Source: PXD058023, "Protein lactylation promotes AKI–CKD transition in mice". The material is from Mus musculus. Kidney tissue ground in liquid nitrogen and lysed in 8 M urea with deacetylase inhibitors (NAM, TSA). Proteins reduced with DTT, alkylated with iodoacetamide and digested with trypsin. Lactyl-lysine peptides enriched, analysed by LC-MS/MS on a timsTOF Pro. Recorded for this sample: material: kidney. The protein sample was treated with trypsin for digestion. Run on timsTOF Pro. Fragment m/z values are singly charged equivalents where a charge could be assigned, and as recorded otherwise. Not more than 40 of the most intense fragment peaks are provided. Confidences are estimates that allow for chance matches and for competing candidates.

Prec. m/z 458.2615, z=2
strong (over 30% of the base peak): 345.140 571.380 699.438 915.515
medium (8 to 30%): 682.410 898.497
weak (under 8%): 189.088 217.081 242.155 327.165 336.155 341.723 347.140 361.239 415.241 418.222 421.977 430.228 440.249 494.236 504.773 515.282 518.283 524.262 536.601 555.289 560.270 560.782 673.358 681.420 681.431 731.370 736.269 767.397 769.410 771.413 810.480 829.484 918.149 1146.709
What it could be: {"SEQLPK(+86.04)K": "85%", "SEQLPKK(+86.04)": "5%"}
Too few site-determining ions to place the modification firmly.
Molecular formula: C40H70N10O14
Monoisotopic mass: 914.5073 Da
Error: +1.3 ppm
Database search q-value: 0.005
From protein: Peptidyl-prolyl cis-trans isomerase FKBP3 (Fkbp3, Q62446)
Position in protein: 17-23
Species: Mus musculus
Precursor neutral mass: 914.508 Da
Order not fixed by the main ion series: S1-E2, L4-P5
Assigned peaks, taking the likeliest candidate: [(361.239, "y2 +K(+86.04)K"), (571.380, "y4 +LP"), (699.438, "y5 +Q"), (217.081, "b2 +SE"), (345.140, "b3 +Q"), (769.410, "b6 +LPK(+86.04)"), (682.410, "y5-NH3"), (810.480, "y6-H2O"), (189.088, "a2"), (915.515, "parent")]